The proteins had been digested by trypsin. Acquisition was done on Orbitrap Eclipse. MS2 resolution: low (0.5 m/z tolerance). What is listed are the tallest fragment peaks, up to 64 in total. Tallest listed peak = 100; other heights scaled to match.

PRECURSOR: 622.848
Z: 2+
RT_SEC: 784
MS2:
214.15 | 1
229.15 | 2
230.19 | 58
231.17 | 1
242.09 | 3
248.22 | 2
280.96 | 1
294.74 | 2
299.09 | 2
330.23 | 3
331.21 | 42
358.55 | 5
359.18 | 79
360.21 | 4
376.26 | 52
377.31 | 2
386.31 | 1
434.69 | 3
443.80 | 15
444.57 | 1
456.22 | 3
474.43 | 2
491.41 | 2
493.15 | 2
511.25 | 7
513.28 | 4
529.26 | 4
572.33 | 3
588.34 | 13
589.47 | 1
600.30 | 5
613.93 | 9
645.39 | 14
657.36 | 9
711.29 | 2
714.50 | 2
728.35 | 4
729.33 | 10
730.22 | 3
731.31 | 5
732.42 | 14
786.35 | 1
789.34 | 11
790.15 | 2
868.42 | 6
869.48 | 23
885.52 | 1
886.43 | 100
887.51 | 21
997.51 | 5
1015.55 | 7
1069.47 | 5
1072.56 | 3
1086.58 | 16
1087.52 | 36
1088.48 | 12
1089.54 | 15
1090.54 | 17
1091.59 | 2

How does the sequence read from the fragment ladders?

The neutral mass is 1243.681 Da for the 2+ precursor at m/z 622.848.

y series (read from the C-terminus; start 19.018, water plus a proton):
y1 376.26: +357.24 = K(+229.16)
y2 491.41: +115.15 = D
y3 588.34: +96.93 = P
y4 645.39: +57.05 = G
y5 732.42: +87.03 = S
y6 789.34: +56.92 = G
y7 886.43: +97.09 = P
Going from the last y ion to the whole peptide (MH+): 358.26 = E with the terminal +229.16

We read the b series from the N-terminus, starting from a proton (1.007):
b1 359.18: +358.17 = E with the terminal +229.16
b2 456.22: +97.04 = P
b3 513.28: +57.06 = G
b4 600.30: +87.02 = S
b5 657.36: +57.06 = G
Last b ion to MH+ minus water: 569.32 = an unassigned stretch

We match the spectrum to (tmt)-EPGSGPDK(tmt), calculated mass 1243.681 Da.

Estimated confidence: very strong
Fragment annotation: 331.21 a1+; 359.18 b1+; 360.21 b1+ M+1; 376.26 y1+; 377.31 y1+ M+1; 434.69 y7-H2O++; 443.80 y7++; 456.22 b2+; 491.41 y2+; 513.28 b3+; 572.33 a4+; 588.34 y3+; 589.47 y3+ M+1; 600.30 b4+; 613.93 parent-H2O++; 645.39 y4+; 657.36 b5+; 714.50 y5-H2O+; 732.42 y5+; 789.34 y6+; 790.15 y6+ M+1; 868.42 y7-H2O+; 869.48 b7+ or y7-NH3+; 886.43 y7+; 887.51 y7+ M+1